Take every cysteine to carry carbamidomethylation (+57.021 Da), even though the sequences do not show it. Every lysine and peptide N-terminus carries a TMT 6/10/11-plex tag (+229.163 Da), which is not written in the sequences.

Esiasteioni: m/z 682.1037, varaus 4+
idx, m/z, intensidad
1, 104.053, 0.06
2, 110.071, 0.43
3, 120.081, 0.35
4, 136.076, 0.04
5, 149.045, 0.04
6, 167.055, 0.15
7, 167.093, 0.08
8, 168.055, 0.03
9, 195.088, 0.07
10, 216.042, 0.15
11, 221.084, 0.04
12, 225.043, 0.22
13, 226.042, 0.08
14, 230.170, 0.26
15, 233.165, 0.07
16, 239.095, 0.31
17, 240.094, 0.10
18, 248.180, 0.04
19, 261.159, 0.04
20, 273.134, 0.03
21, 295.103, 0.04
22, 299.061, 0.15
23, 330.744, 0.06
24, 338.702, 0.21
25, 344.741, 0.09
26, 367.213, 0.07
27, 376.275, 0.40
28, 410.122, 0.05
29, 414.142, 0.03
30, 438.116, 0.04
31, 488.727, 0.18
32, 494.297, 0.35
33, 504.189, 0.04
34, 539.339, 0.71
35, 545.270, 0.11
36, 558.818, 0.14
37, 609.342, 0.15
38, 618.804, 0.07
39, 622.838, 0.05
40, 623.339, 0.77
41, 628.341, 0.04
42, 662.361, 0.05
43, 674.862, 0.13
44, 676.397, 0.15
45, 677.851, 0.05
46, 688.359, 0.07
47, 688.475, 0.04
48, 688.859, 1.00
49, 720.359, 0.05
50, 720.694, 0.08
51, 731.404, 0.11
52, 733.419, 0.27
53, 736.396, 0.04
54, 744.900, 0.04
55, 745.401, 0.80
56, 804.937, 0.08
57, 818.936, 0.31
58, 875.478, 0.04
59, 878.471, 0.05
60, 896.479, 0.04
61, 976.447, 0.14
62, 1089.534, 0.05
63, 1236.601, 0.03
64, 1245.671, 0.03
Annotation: y1 = 376.275 | y2 = 539.339 | y3 = 676.397 | y3++ = 338.702 | y4 = 733.419 | y4++ = 367.213 | y5 = 976.447 | y5++ = 488.727 | y6 = 1089.534 | y6++ = 545.270 | y7 = 1236.601 | y7++ = 618.804 | b2 = 688.475 | b2++ = 344.741 | b5++ = 494.297 | b6++ = 558.818 | b7 = 1245.671 | b7++ = 623.339 | b8++ = 688.859 | b9++ = 745.401 | b10++ = 818.936 | b11++ = 875.478 | b9-H2O++ = 736.396 | precursor-NH3++++ = 677.851 | int GH-CO = 167.093 | int GH = 195.088 | int LF-CO = 233.165 | int LF = 261.159 | int IY[Phospho]G = 414.142 | int Y[Phospho]GH = 438.116 | int FIY[Phospho] = 504.189 | imm. M = 104.053 | imm. H = 110.071 | imm. F = 120.081 | imm. Y = 136.076 | imm. Y(ph) = 216.042 | cleaved tag = 230.170
Candidate peptides: {"TKPSDEEMLFIY[Phospho]GHYK": "99%"}
Chemical formula: C114[13C]12H193N23[15N]3O36PS
Monoisotopic mass: 2724.3843 Da
Mass error: +0.5 ppm
Matched intensity: 77%
Protein: Acyl-CoA-binding protein (DBI, P07108)
Residues: 18-33
Taxon: Homo sapiens
Precursor neutral mass: 2724.386 Da

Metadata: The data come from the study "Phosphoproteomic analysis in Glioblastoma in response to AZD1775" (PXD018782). Species: Homo sapiens. Proteolysis: trypsin. Ion dissociation was performed by HCD.